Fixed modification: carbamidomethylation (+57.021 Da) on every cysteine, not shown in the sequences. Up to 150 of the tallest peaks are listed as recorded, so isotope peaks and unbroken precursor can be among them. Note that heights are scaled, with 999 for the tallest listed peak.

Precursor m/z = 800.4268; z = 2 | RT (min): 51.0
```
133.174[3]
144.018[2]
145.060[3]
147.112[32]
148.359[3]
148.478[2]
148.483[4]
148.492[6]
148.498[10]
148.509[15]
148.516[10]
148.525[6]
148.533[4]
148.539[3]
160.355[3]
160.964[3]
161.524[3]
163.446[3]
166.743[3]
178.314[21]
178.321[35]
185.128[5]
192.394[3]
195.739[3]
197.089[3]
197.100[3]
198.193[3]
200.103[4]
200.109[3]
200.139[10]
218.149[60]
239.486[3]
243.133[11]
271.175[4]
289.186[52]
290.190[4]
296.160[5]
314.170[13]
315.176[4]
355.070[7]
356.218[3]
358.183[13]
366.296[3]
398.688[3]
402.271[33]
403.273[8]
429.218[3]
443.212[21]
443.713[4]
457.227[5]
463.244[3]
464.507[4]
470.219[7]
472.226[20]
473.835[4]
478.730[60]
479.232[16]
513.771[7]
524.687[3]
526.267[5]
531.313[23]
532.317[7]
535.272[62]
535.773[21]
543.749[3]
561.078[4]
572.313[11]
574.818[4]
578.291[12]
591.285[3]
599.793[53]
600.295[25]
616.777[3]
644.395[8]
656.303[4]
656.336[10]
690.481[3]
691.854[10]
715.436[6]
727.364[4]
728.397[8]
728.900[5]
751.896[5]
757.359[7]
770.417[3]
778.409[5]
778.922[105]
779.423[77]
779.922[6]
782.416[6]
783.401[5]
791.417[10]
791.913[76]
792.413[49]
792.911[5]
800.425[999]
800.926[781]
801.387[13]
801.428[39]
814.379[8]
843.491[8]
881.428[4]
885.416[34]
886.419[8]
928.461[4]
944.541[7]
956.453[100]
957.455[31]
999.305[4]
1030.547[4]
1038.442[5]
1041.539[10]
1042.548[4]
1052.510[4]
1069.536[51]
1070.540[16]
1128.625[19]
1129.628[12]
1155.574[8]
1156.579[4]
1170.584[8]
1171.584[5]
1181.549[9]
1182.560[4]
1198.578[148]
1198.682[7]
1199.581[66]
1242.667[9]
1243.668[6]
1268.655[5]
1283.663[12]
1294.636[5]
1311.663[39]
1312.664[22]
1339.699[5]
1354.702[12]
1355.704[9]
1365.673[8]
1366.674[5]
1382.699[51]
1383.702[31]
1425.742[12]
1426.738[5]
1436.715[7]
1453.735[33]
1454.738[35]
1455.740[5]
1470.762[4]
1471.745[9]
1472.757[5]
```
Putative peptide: [Carbamyl]-TGRNPSTGAAIEIAAK
Probability: 75%
Runners-up: anything else (25%)
Neutral mass: 1598.839 Da
Peak annotations:
- b1, 145.060
- y1, 147.112
- internal AI, 185.128
- internal GAA, 200.103
- y2-H2O, 200.139
- y2, 218.149
- internal IE, 243.133
- y3-H2O, 271.175
- y3, 289.186
- y3+i, 290.190
- internal AIE-H2O, 296.160
- internal AIE, 314.170
- internal AIE+i, 315.176
- internal IEI, 356.218
- b3, 358.183
- b8-H2O^2, 398.688
- y4, 402.271
- y4+i, 403.273
- b9^2, 443.212
- b9^2+i, 443.713
- b10-NH3^2, 470.219
- b4, 472.226
- b10^2, 478.730
- b10^2+i, 479.232
- b11-H2O^2, 526.267
- y5, 531.313
- y5+i, 532.317
- b11^2, 535.272
- b11^2+i, 535.773
- b12-NH3^2, 591.285
- b12^2, 599.793
- b12^2+i, 600.295
- y6, 644.395
- b6, 656.303
- b13^2, 656.336
- b14^2, 691.854
- y7, 715.436
- y15^2, 728.397
- y15^2+i, 728.900
- b7, 757.359
- prec-H2O^2, 791.417
- prec-NH3^2, 791.913
- prec-NH3^2+i, 792.413
- prec-NH3^2+2i, 792.911
- prec^2, 800.425
- prec^2+i, 800.926
- prec^2+2i, 801.428
- b8, 814.379
- y9, 843.491
- b9, 885.416
- b9+i, 886.419
- a10, 928.461
- y10, 944.541
- b10, 956.453
- b10+i, 957.455
- a11, 1041.539
- a11+i, 1042.548
- b11-NH3, 1052.510
- b11, 1069.536
- b11+i, 1070.540
- y12, 1128.625
- y12+i, 1129.628
- a12, 1170.584
- a12+i, 1171.584
- b12-NH3, 1181.549
- b12-NH3+i, 1182.560
- b12, 1198.578
- b12+i, 1199.581
- y13, 1242.667
- y13+i, 1243.668
- a13, 1283.663
- b13-NH3, 1294.636
- b13, 1311.663
- b13+i, 1312.664
- a14, 1354.702
- a14+i, 1355.704
- b14-NH3, 1365.673
- b14-NH3+i, 1366.674
- b14, 1382.699
- b14+i, 1383.702
- a15, 1425.742
- a15+i, 1426.738
- b15-NH3, 1436.715
- b15, 1453.735
- b15+i, 1454.738
- b15+2i, 1455.740

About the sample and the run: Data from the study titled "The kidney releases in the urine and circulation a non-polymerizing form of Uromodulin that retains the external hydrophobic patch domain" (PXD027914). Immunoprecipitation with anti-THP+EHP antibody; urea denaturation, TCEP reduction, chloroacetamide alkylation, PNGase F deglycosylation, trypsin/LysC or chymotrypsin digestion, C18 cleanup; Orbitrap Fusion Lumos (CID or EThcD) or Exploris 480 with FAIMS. Sample details: organism: Homo sapiens; method: Orbitrap Fusion Lumos, trypsin digest, EThcD. For digestion, trypsin was used. Peptides were fragmented with HCD.